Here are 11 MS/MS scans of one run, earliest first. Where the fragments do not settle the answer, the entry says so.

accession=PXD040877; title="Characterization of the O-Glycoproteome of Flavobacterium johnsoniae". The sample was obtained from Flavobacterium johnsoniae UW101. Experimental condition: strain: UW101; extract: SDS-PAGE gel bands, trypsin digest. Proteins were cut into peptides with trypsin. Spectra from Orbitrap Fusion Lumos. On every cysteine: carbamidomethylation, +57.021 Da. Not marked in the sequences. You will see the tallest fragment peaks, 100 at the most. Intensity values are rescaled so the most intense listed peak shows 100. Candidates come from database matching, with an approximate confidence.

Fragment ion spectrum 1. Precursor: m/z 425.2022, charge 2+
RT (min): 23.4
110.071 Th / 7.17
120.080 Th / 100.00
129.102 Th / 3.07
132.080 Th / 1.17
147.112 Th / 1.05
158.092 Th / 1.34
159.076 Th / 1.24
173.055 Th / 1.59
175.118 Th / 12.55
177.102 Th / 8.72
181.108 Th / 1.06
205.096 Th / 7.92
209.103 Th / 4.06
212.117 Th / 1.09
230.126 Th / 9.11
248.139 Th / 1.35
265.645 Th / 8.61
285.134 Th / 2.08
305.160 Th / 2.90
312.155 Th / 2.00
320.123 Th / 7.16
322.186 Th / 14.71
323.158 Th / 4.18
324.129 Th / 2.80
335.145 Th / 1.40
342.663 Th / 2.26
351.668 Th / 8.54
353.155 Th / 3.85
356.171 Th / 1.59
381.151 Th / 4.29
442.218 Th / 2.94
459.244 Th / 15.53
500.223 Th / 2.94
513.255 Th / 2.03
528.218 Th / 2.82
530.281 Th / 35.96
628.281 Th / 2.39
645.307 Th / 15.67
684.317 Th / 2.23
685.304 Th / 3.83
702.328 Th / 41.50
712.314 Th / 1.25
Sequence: FGDAHFR, 99%
Molecular formula: C39H52N12O10
Share of listed intensity explained: 93%
Bonds covered: 6 of 6
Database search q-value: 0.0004
From protein: Porin (Fjoh_1779, A5FJ03)
Residues the ladder does not order: none
Interpreted peaks:
Imm-H 110.071
Imm-F 120.080
y1-NH3 158.092
internal-GD 173.055
y1 175.118
a2 177.102
internal-AH-CO 181.108
b2 205.096
internal-AH 209.103
y4^2+ 265.645
internal-HF 285.134
y2-NH3 305.160
b3 320.123
y2 322.186
y5^2+ 323.158
internal-DAH 324.129
y6-H2O^2+ 342.663
y6^2+ 351.668
internal-AHF 356.171
internal-GDAH 381.151
y3-NH3 442.218
y3 459.244
a5 500.223
y4-NH3 513.255
b5 528.218
y4 530.281
y5-NH3 628.281
y5 645.307
y6-H2O 684.317
y6-NH3 685.304
y6 702.328

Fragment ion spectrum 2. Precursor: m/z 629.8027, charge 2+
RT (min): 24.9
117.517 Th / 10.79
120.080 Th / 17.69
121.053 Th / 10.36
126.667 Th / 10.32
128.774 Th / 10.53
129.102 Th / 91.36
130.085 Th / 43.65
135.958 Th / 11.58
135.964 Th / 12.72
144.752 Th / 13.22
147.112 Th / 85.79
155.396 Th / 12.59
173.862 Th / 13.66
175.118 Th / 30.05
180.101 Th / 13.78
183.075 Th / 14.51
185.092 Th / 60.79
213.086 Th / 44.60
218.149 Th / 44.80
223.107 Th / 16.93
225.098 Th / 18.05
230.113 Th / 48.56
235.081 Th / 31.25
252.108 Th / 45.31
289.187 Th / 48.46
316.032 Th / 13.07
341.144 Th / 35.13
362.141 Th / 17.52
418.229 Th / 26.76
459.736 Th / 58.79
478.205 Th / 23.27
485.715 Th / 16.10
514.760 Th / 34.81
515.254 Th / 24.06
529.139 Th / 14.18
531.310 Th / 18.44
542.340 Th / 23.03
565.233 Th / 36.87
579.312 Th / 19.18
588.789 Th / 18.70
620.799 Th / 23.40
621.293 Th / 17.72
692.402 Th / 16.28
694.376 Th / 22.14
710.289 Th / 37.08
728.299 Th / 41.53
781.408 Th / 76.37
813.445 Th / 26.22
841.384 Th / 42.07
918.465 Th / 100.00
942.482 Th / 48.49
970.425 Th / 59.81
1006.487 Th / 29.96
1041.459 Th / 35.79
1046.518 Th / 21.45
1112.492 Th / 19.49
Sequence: [Delta:H(2)C(2)]-DAQHSYIEAAK, 90%
Share of listed intensity explained: 69%
Bonds covered: 9 of 10
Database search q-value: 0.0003
From protein: Heat shock protein Hsp90 (Fjoh_0260, A5FND0)
Residues the ladder does not order: D1-A2
Interpreted peaks:
y1-H2O 129.102
y1-NH3 130.085
y1 147.112
a2 185.092
b2 213.086
y2 218.149
internal-HS 225.098
y3 289.187
b3 341.144
y4 418.229
y8^2+ 459.736
b4 478.205
b8^2+ 485.715
y9-H2O^2+ 514.760
y9-NH3^2+ 515.254
y5 531.310
b5 565.233
prec-H2O^2+ 620.799
prec-NH3^2+ 621.293
y6 694.376
b6-H2O 710.289
b6 728.299
y7 781.408
b7 841.384
y8 918.465
b8 970.425
b9 1041.459
y9 1046.518
b10 1112.492

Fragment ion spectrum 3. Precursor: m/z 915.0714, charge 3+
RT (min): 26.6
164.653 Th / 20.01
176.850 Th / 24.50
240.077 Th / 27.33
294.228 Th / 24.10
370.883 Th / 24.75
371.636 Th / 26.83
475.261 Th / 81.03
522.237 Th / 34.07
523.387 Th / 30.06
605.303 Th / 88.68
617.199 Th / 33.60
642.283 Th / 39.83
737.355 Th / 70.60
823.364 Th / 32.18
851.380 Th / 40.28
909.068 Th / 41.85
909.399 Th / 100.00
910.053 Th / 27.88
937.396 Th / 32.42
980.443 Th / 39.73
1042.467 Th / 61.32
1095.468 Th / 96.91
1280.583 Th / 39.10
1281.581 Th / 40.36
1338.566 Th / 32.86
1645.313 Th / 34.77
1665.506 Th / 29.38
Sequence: GYRLDQHGN[Deamidated]GNSYGKDQDFDGGSVR, 90%
Molecular formula: C114H167N37O43
Share of listed intensity explained: 62%
Bonds covered: 8 of 24
From protein: TonB-dependent receptor (Fjoh_2466, A5FH32)
Residues the ladder does not order: G1-D5, Q6-H7, G8-N9, G10-Y13, G14-K15, Q17-D18, F19-D20, G21-R25
Interpreted peaks:
y5 475.261
b5 605.303
y7 737.355
y16^2+ 851.380
prec-H2O^3+ 909.068
prec-NH3^3+ 909.399
y18^2+ 937.396
y9 980.443
b9 1042.467
y10 1095.468
y12 1280.583
y12 isotope 1281.581

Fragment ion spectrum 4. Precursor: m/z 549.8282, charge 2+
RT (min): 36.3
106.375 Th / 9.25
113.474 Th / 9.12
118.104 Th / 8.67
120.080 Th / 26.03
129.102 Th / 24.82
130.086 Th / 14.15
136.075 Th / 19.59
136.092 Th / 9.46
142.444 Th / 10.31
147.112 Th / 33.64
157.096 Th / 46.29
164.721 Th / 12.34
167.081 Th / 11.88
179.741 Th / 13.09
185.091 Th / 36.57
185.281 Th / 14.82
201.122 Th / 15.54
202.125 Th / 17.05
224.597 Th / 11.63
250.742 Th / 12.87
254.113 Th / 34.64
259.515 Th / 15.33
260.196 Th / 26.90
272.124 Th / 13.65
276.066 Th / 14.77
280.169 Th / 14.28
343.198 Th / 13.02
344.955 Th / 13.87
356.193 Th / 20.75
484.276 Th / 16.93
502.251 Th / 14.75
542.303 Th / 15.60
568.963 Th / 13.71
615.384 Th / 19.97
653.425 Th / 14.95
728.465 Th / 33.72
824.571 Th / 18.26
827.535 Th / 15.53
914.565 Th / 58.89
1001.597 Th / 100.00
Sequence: PSSVIQNIIK, 99%
Molecular formula: C49H87N13O15
Share of listed intensity explained: 60%
Bonds covered: 7 of 9
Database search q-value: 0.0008
From protein: SprC (sprC, A1E5U3)
Residues the ladder does not order: Q6-I8
Interpreted peaks:
y1-H2O 129.102
y1-NH3 130.086
y1 147.112
a2 157.096
b2-H2O 167.081
b2 185.091
b3-H2O 254.113
y2 260.196
b3 272.124
internal-IQN 356.193
b5 484.276
y5 615.384
y6 728.465
y7 827.535
y8 914.565
y9 1001.597

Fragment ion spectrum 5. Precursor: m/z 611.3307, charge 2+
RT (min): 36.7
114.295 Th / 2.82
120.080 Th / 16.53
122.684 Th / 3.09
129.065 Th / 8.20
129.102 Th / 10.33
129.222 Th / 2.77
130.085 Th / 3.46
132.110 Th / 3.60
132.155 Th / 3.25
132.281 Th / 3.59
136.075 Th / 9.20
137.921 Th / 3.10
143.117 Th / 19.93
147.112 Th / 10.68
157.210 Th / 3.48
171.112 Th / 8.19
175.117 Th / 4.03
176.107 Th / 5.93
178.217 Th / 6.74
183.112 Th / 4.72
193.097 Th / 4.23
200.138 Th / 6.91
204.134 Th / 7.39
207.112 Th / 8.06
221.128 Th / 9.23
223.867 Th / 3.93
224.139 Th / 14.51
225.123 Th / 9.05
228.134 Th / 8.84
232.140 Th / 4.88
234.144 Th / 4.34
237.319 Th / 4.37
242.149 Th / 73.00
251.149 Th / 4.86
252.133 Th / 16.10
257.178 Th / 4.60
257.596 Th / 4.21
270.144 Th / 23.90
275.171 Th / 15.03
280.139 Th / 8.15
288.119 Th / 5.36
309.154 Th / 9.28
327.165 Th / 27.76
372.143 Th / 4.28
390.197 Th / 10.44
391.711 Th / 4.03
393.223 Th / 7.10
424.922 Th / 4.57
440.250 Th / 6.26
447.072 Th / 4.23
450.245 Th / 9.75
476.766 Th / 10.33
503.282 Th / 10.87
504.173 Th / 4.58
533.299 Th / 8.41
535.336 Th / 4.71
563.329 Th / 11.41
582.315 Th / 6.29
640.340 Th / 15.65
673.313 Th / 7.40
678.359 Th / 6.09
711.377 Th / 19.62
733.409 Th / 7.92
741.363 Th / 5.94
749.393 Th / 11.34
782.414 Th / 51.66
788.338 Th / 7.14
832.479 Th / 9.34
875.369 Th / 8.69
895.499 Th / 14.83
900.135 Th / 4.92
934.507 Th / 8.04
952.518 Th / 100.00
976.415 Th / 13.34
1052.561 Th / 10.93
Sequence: [Acetyl]-NIGIAAHIDAGK, 80%
Interpreted peaks:
a1 129.065
y1-H2O 129.102
y1-NH3 130.085
internal-IG-CO 143.117
y1 147.112
internal-IG 171.112
y2 204.134
a2 242.149
internal-HI 251.149
b2-H2O 252.133
b2 270.144
y3 275.171
internal-AAH 280.139
b3-H2O 309.154
b3 327.165
y4 390.197
y8^2+ 391.711
internal-IAAH 393.223
b4 440.250
y10^2+ 476.766
y5 503.282
y6 640.340
y7 711.377
y8 782.414
y9 895.499
y10-H2O 934.507
y10 952.518

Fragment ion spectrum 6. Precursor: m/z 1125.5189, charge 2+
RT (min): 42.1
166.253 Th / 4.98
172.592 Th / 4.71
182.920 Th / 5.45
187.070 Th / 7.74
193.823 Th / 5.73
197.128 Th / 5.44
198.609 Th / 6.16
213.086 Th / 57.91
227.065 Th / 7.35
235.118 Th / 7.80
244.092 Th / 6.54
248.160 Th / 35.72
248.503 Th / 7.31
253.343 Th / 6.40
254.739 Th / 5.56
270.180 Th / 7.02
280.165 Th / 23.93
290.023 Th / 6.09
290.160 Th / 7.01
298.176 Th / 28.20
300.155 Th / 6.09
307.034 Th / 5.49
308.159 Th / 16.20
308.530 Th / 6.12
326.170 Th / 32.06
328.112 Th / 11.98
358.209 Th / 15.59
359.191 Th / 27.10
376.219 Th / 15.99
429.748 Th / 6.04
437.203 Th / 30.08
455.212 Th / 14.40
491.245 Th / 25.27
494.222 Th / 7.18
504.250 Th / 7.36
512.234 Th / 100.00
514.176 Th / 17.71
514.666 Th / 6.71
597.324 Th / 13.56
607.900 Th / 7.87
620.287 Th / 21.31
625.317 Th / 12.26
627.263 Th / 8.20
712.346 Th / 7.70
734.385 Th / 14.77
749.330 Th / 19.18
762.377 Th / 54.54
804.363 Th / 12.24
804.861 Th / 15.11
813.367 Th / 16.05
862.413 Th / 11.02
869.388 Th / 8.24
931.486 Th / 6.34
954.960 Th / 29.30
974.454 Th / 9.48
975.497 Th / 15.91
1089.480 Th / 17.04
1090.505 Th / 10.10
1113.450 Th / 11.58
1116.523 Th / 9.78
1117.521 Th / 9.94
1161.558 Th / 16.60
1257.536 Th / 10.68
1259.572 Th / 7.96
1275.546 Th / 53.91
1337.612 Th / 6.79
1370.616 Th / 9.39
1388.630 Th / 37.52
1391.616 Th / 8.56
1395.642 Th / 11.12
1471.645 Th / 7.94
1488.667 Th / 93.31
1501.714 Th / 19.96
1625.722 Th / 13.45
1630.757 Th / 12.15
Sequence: [Delta:H(2)C(2)]-EGIEGIHPDDADLLEEDQTK, 85%
Share of listed intensity explained: 80%
Bonds covered: 16 of 19
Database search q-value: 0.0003
From protein: Elongation factor G (fusA, A5FMY3)
Residues the ladder does not order: E1-G2, A11-D12, T19-K20
Interpreted peaks:
internal-EG 187.070
b2 213.086
internal-HP 235.118
internal-DQ 244.092
y2 248.160
a3 298.176
internal-GIE 300.155
b3-H2O 308.159
b3 326.170
internal-PDD 328.112
y3-H2O 358.209
y3-NH3 359.191
y3 376.219
b4-H2O 437.203
b4 455.212
y4 491.245
b5-H2O 494.222
b5 512.234
internal-PDDAD 514.176
a6 597.324
y5 620.287
b6 625.317
internal-PDDADL 627.263
a7 734.385
y6 749.330
b7 762.377
y14-H2O^2+ 804.363
y14-H2O^2+ isotope 804.861
y14^2+ 813.367
y7 862.413
b9 974.454
y8 975.497
b10 1089.480
prec-H2O^2+ 1116.523
y10 1161.558
b12-H2O 1257.536
y11-NH3 1259.572
b12 1275.546
b13-H2O 1370.616
b13 1388.630
y12 1391.616
y13-NH3 1471.645
y13 1488.667
b14 1501.714
y14 1625.722
b15 1630.757

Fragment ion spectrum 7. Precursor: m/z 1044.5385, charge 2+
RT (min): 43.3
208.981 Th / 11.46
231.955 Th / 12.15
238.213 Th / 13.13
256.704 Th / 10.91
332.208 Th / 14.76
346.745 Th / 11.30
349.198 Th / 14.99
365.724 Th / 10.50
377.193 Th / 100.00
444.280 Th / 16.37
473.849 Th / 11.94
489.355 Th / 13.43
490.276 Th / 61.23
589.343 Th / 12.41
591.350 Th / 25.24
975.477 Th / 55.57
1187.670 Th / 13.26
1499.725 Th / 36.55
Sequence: [Delta:H(2)C(2)]-NVHIVPEQAVPDGDFPTVK, 35%
Interpreted peaks:
a3 349.198
b3 377.193
y4 444.280
b4 490.276
b5 589.343
y5 591.350
y9 975.477
y14 1499.725

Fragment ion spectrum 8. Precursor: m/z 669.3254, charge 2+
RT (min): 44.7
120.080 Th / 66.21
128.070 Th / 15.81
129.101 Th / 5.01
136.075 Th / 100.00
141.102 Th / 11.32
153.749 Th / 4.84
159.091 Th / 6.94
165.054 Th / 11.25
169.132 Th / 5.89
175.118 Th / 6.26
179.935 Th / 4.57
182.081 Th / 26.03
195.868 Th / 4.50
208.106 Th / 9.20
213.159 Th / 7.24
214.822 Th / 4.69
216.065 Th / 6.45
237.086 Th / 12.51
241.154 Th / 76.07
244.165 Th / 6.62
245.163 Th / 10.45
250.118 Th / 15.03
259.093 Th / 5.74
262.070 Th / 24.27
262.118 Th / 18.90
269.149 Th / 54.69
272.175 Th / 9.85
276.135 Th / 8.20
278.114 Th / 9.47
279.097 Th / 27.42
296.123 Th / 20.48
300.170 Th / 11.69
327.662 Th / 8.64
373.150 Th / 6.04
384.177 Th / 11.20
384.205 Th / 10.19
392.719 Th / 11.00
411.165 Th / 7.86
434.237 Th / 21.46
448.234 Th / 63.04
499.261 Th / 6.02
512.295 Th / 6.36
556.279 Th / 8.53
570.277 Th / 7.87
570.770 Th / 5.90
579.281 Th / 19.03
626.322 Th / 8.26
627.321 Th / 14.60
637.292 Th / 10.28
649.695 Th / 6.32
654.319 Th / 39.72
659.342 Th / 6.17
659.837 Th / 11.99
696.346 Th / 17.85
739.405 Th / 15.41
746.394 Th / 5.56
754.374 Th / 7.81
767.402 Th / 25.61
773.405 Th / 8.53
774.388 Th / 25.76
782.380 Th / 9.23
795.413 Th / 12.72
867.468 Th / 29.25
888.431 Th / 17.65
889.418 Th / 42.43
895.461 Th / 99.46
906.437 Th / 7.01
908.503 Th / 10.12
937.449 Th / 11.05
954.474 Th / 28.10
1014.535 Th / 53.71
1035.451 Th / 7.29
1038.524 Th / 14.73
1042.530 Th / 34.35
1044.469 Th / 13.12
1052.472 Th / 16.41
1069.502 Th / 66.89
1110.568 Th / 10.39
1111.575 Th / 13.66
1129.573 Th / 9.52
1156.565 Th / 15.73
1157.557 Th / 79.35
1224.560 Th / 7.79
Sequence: [Delta:H(2)C(2)]-IEDNRLQFNY, 45%
Interpreted peaks:
Imm-F 120.080
Imm-Y 136.075
y1 182.081
a2 241.154
internal-FN 262.118
b2 269.149
internal-QF 276.135
y2-H2O 278.114
y2-NH3 279.097
y2 296.123
b5^2+ 327.662
b3 384.177
b6^2+ 384.205
b7^2+ 448.234
internal-DNRL 499.261
internal-NRLQ 512.295
b9-NH3^2+ 570.277
a5 626.322
b5-NH3 637.292
b5 654.319
a6 739.405
b6 767.402
a7 867.468
b7 895.461
y7-NH3 937.449
y7 954.474
a8 1014.535
b8 1042.530
y8-NH3 1052.472
y8 1069.502
b9 1156.565

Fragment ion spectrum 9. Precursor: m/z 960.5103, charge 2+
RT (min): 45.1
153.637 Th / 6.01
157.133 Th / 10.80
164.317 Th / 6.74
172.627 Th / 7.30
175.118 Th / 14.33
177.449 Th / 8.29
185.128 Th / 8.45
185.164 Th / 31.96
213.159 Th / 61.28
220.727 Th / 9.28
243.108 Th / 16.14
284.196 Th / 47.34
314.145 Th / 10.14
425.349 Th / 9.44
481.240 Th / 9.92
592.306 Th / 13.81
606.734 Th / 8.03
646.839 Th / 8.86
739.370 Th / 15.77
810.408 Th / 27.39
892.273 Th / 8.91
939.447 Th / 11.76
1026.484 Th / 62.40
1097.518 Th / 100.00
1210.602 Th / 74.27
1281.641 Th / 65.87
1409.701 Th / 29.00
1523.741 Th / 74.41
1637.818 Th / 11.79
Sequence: VLAINQALASEAFSTAGTR, 99%
Molecular formula: C83H138N24O28
Share of listed intensity explained: 88%
Bonds covered: 13 of 18
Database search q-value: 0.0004
From protein: 4Fe-4S ferredoxin, iron-sulfur binding domain protein (Fjoh_1635, A5FJF2)
Residues the ladder does not order: V1-L2, S14-T18
Interpreted peaks:
internal-LA-CO 157.133
y1 175.118
internal-LA 185.128
a2 185.164
b2 213.159
internal-NQ 243.108
b3 284.196
internal-NQA 314.145
y6 592.306
y7 739.370
y8 810.408
y9 939.447
y10 1026.484
y11 1097.518
y12 1210.602
y13 1281.641
y14 1409.701
y15 1523.741

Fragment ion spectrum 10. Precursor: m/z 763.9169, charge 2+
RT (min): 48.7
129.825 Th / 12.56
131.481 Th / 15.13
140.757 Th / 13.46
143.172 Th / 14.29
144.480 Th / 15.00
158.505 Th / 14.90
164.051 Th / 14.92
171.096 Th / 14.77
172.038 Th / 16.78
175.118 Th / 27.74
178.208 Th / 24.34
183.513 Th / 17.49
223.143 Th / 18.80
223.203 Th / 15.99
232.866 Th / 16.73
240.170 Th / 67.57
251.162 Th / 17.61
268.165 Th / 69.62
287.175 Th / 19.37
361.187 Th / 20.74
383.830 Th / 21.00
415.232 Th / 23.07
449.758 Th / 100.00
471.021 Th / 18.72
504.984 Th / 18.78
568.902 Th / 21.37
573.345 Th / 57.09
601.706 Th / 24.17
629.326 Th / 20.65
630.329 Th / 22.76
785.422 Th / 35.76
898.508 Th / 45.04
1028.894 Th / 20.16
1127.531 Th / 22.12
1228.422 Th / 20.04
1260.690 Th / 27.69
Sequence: [Delta:H(2)C(2)]-QIFVDLPDIRER, 85%
Share of listed intensity explained: 50%
Bonds covered: 6 of 11
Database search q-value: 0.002
From protein: ATP-dependent zinc metalloprotease FtsH (ftsH, A5FGN4)
Residues the ladder does not order: Q1-I2, V4-D5, P7-D8, I9-E11
Interpreted peaks:
y1 175.118
a2 240.170
b2 268.165
b3 415.232
y7^2+ 449.758
y4 573.345
b5 629.326
y10^2+ 630.329
y6 785.422
y7 898.508

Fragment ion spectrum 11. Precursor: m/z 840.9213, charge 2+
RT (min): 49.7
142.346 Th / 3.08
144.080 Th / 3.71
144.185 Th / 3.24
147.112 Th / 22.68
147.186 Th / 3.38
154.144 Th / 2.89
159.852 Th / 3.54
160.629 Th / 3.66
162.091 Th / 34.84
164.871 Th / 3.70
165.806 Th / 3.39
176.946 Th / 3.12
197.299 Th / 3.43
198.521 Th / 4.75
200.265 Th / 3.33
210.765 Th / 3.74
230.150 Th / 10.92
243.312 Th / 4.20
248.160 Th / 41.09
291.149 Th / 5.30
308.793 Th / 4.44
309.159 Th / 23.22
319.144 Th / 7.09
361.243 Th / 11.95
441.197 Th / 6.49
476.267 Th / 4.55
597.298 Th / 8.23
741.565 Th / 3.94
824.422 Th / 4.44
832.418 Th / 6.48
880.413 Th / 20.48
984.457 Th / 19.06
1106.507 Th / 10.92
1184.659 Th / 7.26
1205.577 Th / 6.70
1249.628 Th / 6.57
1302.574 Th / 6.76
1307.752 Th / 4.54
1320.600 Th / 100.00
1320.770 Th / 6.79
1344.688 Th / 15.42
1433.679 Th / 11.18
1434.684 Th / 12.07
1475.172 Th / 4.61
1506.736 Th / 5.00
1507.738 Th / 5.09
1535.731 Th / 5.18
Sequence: [Acetyl]-FFCNLRPEVDITK, 85%
Molecular formula: C76H117N19O22S
Share of listed intensity explained: 70%
Bonds covered: 8 of 12
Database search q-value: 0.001
From protein: TonB-dependent receptor (Fjoh_1260, A5FKG9)
Residues the ladder does not order: F1-F2, N4-R6, P7-E8
Interpreted peaks:
y1 147.112
a1 162.091
y2-H2O 230.150
y2 248.160
a2 309.159
b2-H2O 319.144
y3 361.243
internal-PEVD 441.197
y4 476.267
b6 880.413
b8 1106.507
y10 1184.659
b9 1205.577
b10 1320.600
y11 1344.688
b11 1433.679
b11 isotope 1434.684